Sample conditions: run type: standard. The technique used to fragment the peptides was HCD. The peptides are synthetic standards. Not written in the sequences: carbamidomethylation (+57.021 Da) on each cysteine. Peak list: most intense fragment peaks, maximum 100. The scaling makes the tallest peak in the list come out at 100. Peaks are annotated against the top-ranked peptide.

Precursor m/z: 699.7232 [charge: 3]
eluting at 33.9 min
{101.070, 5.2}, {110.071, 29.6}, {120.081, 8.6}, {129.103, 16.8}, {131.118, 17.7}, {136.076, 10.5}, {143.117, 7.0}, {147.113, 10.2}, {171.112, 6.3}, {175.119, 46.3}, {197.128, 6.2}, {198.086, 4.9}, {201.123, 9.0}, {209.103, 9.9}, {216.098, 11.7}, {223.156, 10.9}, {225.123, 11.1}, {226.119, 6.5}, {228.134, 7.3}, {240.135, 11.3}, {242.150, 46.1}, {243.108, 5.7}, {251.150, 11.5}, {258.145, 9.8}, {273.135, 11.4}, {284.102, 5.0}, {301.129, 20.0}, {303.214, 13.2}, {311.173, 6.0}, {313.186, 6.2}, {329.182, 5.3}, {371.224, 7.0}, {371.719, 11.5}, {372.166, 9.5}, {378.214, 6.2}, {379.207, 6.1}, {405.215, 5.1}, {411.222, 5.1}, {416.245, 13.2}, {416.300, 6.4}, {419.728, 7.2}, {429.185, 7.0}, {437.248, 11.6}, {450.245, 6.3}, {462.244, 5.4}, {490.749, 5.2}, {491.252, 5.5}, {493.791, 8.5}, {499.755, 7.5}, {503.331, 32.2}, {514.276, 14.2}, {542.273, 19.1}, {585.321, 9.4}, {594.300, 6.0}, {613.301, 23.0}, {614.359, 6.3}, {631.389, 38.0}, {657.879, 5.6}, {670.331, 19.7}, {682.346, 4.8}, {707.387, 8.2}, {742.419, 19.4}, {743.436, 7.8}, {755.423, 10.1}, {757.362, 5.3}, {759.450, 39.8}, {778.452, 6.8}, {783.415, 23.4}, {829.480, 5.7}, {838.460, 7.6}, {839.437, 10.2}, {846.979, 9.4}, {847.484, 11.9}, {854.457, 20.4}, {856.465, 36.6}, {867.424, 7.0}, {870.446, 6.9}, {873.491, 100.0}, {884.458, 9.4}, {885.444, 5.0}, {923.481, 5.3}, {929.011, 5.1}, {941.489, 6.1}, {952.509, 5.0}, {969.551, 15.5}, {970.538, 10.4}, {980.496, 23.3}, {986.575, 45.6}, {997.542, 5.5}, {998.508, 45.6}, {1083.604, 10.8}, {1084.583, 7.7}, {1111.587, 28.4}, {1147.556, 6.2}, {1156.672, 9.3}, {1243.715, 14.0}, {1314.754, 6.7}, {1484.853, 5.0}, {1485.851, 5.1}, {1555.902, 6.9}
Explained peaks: Imm-Q 101.07 | Imm-H 110.07 | Imm-Y 136.08 | int. GL-CO 143.12 | int. GL 171.11 | y1 175.12 | int. QS-H2O 198.09 | int. SL 201.12 | int. HA 209.10 | int. QS 216.10 | b2-NH3 225.12 | int. LN 228.13 | int. SGL-H2O 240.14 | b2 242.15 | int. NQ 243.11 | int. SGL 258.15 | int. YH-CO 273.14 | int. YH 301.13 | y2 303.21 | int. QSL-H2O 311.17 | int. AGLA 313.19 | int. QSL 329.18 | y6-H2O++ 371.22 | y6-NH3++ 371.72 | int. YHA 372.17 | int. HAGL 379.21 | b3 405.22 | y3 416.30 | y7++ 437.25 | b9-H2O++ 462.24 | b10-H2O++ 490.75 | b10-H2O++ 13C 491.25 | y8++ 493.79 | b10++ 499.76 | y4 503.33 | a4 514.28 | b4 542.27 | y5-NH3 614.36 | y5 631.39 | y12++ 657.88 | b6 670.33 | y6-NH3 742.42 | a7 755.42 | y6 759.45 | y15++ 778.45 | b7 783.42 | y16-NH3++ 838.46 | y16++ 846.98 | y16++ 13C 847.48 | b8 854.46 | y7-NH3 856.47 | y7 873.49 | b9-H2O 923.48 | b9 941.49 | y8-NH3 969.55 | b10-H2O 980.50 | y8 986.58 | b10 998.51 | b11 1111.59 | y10 1156.67 | y11 1243.72 | y12 1314.75 | y14 1484.85 | y14 13C 1485.85 | y15 1555.90
Ranked matches: {"LQYHAGLASGLLNQQSLKR": "99%"}
Modified residues: none
Calculated monoisotopic mass: 2096.1491 Da
Matched intensity: 77%
Order taken from the database: L1-Q2